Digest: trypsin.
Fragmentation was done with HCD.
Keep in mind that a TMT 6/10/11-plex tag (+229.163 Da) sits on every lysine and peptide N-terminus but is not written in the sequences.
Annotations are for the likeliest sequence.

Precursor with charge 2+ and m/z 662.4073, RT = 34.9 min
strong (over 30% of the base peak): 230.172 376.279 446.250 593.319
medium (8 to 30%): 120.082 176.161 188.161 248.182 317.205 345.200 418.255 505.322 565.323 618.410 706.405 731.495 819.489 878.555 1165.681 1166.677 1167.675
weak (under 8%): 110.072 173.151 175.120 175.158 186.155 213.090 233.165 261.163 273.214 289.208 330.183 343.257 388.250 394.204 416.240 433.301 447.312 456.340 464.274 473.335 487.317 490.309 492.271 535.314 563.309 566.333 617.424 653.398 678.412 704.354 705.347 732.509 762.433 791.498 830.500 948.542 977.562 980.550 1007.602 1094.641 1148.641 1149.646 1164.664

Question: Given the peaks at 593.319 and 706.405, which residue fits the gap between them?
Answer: The spacing comes out at 113.086. That corresponds to leucine or isoleucine (L/I), residue mass 113.084.

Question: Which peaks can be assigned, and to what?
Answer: {"376.279": "y1", "505.322": "y2", "618.410": "y3", "731.495": "y4", "878.555": "y5", "1007.602": "y6", "317.205": "b1", "446.250": "b2", "593.319": "b3", "706.405": "b4", "819.489": "b5", "948.542": "b6", "487.317": "y2-H2O", "289.208": "a1", "418.255": "a2", "565.323": "a3", "678.412": "a4", "791.498": "a5", "653.398": "parent-H2O++", "233.165": "int(FL-CO)", "261.163": "int(FL)", "120.082": "imm F", "230.172": "cleaved tag"}

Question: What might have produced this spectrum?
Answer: SEFLIEK, 0.99

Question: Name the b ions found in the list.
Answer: b1, b2, b3, b4, b5 and b6.

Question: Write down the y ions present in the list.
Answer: y1, y2, y3, y4, y5 and y6.

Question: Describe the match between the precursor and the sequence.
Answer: That is an error of +11.2 ppm, since the calculated m/z is 662.3999.

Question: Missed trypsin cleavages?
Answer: Zero.